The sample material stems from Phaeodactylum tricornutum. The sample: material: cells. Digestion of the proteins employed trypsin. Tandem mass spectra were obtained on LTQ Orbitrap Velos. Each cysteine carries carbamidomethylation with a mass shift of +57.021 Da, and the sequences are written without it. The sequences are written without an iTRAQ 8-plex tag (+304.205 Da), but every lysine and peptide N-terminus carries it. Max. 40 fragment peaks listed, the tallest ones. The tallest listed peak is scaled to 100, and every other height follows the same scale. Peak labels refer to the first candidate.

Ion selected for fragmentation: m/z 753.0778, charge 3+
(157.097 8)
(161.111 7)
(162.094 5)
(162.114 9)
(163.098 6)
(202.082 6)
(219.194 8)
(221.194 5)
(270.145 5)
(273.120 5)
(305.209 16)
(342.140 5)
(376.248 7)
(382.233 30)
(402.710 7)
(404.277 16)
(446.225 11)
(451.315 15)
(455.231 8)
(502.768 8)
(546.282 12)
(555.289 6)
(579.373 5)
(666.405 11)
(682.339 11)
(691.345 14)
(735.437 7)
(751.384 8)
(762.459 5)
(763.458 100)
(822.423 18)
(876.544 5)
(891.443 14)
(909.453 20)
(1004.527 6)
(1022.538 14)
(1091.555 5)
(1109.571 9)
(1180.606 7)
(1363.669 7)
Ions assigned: 202.082 (internal SN); 273.120 (internal SAN); 305.209 (intact tag); 376.248 (b1); 382.233 (y4++); 451.315 (y1); 579.373 (y2); 666.405 (y3); 751.384 (b5); 763.458 (y4); 822.423 (b6); 876.544 (y5); 891.443 (b7-H2O); 909.453 (b7); 1004.527 (b8-H2O); 1022.538 (b8); 1091.555 (b9-H2O); 1109.571 (b9); 1180.606 (b10); 1363.669 (b12-H2O)
Best match: ASNSSASLSANSLPSQK
Chance of being right: 0.99
Modified residues: only the fixed ones | Molecular formula: C80[13C]14H161N27[15N]2O34 | Theoretical neutral mass: 2256.2171 Da | Precursor mass error: -2.5 ppm | Explained intensity: 65% | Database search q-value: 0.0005 | From protein: Conserved oligomeric Golgi complex subunit 5 helical domain-containing protein (PTTT1_LOCUS2179, A0A8J9RZ74) | Location: 11-27 | Order taken from the database: S2-S5, N11-S12